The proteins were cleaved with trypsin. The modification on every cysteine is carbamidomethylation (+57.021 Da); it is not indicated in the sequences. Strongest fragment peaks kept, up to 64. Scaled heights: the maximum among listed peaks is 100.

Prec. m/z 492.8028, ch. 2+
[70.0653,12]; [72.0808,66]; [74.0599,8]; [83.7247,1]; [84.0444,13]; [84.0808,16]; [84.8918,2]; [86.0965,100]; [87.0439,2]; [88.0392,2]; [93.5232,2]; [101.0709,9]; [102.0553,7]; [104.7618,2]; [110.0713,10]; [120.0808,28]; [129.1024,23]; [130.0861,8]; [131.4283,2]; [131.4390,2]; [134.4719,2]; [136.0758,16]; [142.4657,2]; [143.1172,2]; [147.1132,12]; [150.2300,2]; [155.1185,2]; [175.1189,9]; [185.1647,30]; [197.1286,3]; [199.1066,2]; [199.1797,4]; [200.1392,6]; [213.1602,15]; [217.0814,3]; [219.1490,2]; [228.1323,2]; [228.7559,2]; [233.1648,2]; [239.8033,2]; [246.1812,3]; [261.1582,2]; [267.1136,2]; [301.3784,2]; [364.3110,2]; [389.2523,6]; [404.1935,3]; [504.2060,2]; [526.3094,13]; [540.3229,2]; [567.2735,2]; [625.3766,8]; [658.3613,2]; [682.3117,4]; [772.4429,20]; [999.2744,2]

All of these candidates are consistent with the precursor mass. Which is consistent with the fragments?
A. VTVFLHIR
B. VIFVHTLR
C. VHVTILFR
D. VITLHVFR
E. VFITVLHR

VIFVHTLR, labeled B. Matched b and y ions stand at 1 for A, 6 for B, 1 for C, 3 for D and 2 for E.

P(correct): 0.95
Interpreted peaks: Imm-V at 72.0808, Imm-T at 74.0599, Imm-L/I at 86.0965, Imm-H at 110.0713, Imm-F at 120.0808, y1 at 175.1189, a2 at 185.1647, b2 at 213.1602, internal-IF-CO at 233.1648, internal-IF at 261.1582, y3 at 389.2523, y4 at 526.3094, y5 at 625.3766, y6 at 772.4429